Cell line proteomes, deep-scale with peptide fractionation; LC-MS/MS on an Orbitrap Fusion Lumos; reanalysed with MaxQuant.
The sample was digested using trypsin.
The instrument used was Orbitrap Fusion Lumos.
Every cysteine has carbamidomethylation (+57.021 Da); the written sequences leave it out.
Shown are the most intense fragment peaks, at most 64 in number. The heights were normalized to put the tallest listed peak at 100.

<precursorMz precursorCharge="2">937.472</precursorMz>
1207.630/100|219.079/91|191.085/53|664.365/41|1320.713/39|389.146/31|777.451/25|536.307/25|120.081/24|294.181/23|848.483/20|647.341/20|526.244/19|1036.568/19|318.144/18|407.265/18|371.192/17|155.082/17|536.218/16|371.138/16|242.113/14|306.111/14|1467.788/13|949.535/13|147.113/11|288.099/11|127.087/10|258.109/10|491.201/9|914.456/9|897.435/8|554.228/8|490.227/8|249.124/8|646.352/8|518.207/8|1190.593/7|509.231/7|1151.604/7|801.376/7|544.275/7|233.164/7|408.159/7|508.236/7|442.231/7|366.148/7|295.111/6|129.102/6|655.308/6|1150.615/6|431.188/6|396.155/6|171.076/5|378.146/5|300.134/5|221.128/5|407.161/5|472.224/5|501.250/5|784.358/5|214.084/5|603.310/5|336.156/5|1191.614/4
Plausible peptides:
#1 MSSTFIGNSTAIQELFK, 45%
#2 M[+15.9949]ASTFIGNSTAIQELFK, 45%
The fragments do not clearly separate these candidates.
Precursor neutral mass: 1872.929 Da
Peak assignments for the leading candidate: y1 = 147.113; y2 = 294.181; y3 = 407.265; y4 = 536.307; y5 = 664.365; y6 = 777.451; y7 = 848.483; y8 = 949.535; y9 = 1036.568; y10 = 1150.615; y11 = 1207.630; y12 = 1320.713; y13 = 1467.788; b2 = 219.079; b3 = 306.111; b4 = 407.161; b5 = 554.228; y1-H2O = 129.102; y5-H2O = 646.352; y5-NH3 = 647.341; y11-NH3 = 1190.593; b3-H2O = 288.099; b4-H2O = 389.146; b5-H2O = 536.218; a2 = 191.085; int. TF-CO = 221.128; int. TF = 249.124; int. QE = 258.109; int. STF-H2O = 318.144; int. STF = 336.156; int. IQE = 371.192; int. AIQE = 442.231; Imm-F = 120.081